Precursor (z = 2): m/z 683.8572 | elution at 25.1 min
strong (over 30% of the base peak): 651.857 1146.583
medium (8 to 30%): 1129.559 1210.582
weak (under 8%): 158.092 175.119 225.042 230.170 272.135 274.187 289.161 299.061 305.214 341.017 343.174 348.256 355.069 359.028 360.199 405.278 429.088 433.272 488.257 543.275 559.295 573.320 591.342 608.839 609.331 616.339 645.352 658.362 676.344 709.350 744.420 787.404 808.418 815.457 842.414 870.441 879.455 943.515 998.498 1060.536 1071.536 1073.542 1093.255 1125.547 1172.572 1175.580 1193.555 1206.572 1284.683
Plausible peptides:
1) (tmtpro)-QM(ox)EVAQANR, 99%
Mods: a TMTpro tag on the N-terminus and oxidation on M2
Monoisotopic mass: 1365.6995 Da
Share of listed intensity explained: 36%
Bonds covered: 8 of 8
Taxon: Mus musculus
Fragment matches: 175.12 y1 | 289.16 y2 | 360.20 y3 | 488.26 y4 | 559.30 y5 | 658.36 y6 | 787.40 y7 | 433.27 b1 | 709.35 b3 | 808.42 b4 | 879.46 b5 | 158.09 y1-NH3 | 272.14 y2-NH3 | 343.17 y3-NH3 | 870.44 y8-CH4SO | 645.35 b3-CH4SO | 744.42 b4-CH4SO | 815.46 b5-CH4SO | 943.52 b6-CH4SO | 1060.54 b7-H2O | 405.28 a1 | 651.86 prec-CH4SO++ | 305.21 cleaved tag

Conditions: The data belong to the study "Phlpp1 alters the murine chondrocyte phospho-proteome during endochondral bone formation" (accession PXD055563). Sample species: Mus musculus. The sample: material: chondrocytes; extract: total protein (unenriched); fraction: 01. Protein digestion was performed with trypsin. Recorded on Orbitrap Fusion Lumos.